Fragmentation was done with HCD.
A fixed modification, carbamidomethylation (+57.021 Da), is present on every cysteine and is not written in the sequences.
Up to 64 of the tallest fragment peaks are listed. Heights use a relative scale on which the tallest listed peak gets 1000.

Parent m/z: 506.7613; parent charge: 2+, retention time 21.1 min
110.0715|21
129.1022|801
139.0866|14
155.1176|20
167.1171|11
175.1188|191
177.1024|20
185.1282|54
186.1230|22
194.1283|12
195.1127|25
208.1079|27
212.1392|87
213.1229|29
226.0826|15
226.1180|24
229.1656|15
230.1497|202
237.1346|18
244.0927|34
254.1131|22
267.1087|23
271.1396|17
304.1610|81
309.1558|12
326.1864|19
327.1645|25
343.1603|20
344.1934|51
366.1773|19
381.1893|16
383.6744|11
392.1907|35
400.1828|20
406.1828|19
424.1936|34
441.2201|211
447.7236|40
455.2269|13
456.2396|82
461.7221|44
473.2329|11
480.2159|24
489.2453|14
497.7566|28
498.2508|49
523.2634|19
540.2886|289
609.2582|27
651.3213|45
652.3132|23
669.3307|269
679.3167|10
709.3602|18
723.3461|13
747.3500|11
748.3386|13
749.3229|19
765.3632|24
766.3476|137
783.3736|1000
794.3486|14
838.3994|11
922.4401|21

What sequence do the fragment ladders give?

A precursor at m/z 506.7613 with charge 2+ means a neutral mass of 1011.508 Da.

y ladder as read from the C-terminus, with water plus a proton (19.018) as the base:
y1 175.1188: +156.1010 = R
y2 304.1610: +129.0422 = E
y3 441.2201: +137.0591 = H
y4 540.2886: +99.0685 = V
y5 669.3307: +129.0421 = E
y6 783.3736: +114.0429 = N
Remaining mass between the last y ion and MH+: 229.14 = a gap that may be K + T (this step gives no order)

The b ladder begins at 1.007 (a proton) and is read from the N-terminus:
b2 230.1497: +229.1424 = a gap that may be K + T (this step gives no order)
b3 344.1934: +114.0437 = N
b4 473.2329: +129.0395 = E
b6 709.3602: +236.1273 = a gap that may be H + V (this step gives no order)
b7 838.3994: +129.0392 = E
(MH+ - H2O) less the final b ion: 156.11 = R

That gives [gap 229.1424]NEVHER; these steps do not settle the rest.

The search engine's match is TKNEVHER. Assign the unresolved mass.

229.1424 Da is TK, whose residues add up to 229.143.
The peptide's calculated mass is 1011.510 Da.

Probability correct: 0.99
Ions assigned:
- 175.12: y_1
- 304.16: y_2
- 441.22: y_3
- 540.29: y_4
- 669.33: y_5
- 783.37: y_6
- 392.19: y_6^2+
- 456.24: y_7^2+
- 230.15: b_2
- 344.19: b_3
- 473.23: b_4
- 709.36: b_6
- 838.40: b_7
- 424.19: y_3-NH3
- 523.26: y_4-NH3
- 651.32: y_5-H2O
- 765.36: y_6-H2O
- 766.35: y_6-NH3
- 383.67: y_6-NH3^2+
- 447.72: y_7-NH3^2+
- 212.14: b_2-H2O
- 213.12: b_2-NH3
- 327.16: b_3-NH3
- 455.23: b_4-H2O
- 497.76: prec-H2O^2+
- 498.25: prec-NH3^2+
- 226.08: NE-H2O internal
- 237.13: VH internal
- 244.09: NE internal
- 267.11: HE internal
- 343.16: NEV internal
- 366.18: EVH internal
- 480.22: NEVH internal
- 110.07: immonium H